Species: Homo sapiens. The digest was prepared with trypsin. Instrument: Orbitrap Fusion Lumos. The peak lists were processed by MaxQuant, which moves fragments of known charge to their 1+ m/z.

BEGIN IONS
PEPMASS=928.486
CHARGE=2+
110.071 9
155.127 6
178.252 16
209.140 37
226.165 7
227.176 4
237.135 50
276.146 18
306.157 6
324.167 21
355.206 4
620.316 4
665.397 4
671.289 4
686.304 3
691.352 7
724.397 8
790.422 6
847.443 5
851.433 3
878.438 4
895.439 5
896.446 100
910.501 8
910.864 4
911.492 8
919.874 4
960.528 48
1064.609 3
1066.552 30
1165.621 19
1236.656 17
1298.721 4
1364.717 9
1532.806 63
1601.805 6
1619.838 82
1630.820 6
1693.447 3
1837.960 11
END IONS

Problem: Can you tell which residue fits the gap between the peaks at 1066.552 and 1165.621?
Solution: Between the peaks lies a gap of 99.069, matching valine (V), for which the residue mass is 99.068.

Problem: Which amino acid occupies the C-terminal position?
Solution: Residue: lysine (K).

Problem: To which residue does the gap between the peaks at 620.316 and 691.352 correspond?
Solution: The residue matching the gap of 71.036 is alanine (A), residue mass 71.037.

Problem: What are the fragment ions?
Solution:
110.071 → H immonium
155.127 → y1
209.140 → a2
226.165 → y2
237.135 → b2
306.157 → b3-H2O
324.167 → b3
355.206 → y3
620.316 → b7
671.289 → internal PLSEDE
686.304 → y6
691.352 → b8
790.422 → b9
847.443 → b10
851.433 → b18++
878.438 → y8-H2O
896.446 → y8
960.528 → b11
1066.552 → y10
1165.621 → y11
1236.656 → y12
1364.717 → y14
1532.806 → y16
1619.838 → y17
1630.820 → b17

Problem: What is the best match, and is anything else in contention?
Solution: HVSPAGAAVGIPLSEDEAK(+8.01) 0.99

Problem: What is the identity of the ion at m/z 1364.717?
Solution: The peak at m/z 1364.717 is y14: the last 14 residues (GAAVGIPLSEDEAK), charge 1+.

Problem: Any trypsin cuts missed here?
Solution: Missed sites: 0.